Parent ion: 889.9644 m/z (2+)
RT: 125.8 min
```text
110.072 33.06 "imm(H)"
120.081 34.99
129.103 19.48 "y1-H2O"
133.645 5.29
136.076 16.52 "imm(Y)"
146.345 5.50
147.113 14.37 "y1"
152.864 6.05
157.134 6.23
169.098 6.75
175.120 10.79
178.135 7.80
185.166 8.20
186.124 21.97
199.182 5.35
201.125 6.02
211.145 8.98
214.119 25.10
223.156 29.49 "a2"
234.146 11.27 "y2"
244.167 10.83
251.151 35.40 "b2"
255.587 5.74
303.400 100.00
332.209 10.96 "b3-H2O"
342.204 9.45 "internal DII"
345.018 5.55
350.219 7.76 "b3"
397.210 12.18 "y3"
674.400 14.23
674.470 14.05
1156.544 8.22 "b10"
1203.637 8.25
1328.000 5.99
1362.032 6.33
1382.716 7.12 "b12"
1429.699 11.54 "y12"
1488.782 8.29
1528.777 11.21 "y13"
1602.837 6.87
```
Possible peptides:
1. HLVGAYVDWDIIYSK 90%
Precursor error: +5.8 ppm
Explained intensity: 41%
Bonds covered: 6 of 14
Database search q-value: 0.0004
Measured neutral mass: 1777.914 Da
Order taken from the database: H1-L2, G4-D10

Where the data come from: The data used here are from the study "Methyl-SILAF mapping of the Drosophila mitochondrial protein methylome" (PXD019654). The origin of the sample is Drosophila melanogaster. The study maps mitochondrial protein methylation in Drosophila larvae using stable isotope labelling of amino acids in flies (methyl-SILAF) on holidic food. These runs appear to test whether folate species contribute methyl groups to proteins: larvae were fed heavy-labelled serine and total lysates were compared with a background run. Proteolysis was carried out with trypsin. The method of fragmentation was HCD.